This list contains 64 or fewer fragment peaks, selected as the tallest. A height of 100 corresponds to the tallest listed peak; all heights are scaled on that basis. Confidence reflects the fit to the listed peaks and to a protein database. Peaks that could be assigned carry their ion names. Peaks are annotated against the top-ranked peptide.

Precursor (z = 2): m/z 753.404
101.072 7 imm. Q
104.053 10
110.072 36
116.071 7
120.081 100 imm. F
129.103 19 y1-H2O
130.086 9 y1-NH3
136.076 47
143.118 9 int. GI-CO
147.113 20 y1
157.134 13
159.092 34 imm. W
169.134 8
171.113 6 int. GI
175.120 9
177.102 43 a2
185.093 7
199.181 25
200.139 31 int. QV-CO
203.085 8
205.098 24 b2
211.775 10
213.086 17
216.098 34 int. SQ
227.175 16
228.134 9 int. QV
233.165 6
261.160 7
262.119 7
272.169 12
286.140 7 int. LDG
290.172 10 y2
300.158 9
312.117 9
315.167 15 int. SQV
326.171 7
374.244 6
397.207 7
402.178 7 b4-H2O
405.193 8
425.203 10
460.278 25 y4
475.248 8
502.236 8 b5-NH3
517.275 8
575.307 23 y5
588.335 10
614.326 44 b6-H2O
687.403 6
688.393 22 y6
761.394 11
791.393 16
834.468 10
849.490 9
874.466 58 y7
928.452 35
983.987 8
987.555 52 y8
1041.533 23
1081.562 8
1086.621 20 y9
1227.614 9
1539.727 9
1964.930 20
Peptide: GFSQVLWLDGIE[Methyl]K
Conf.: strong
Other possibilities: -
Elemental formula: C71H108N16O20
Calculated monoisotopic mass: 1504.7926 Da
Share of listed intensity explained: 56%
Backbone bonds with an ion: 9 of 12
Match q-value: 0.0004
Taxon: Bacillus subtilis
Neutral mass: 1504.793 Da
Order not fixed by the main ion series: G1-F2, S3-Q4, G10-I11

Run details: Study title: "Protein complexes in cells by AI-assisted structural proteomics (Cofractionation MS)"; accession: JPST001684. Organism: Bacillus subtilis subsp. subtilis str. 168. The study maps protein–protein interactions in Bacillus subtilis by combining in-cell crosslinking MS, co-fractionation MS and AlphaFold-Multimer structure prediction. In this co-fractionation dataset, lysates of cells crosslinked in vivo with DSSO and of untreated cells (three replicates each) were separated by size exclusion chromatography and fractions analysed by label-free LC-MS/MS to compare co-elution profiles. The digest was prepared with trypsin. Spectrometer: Q Exactive.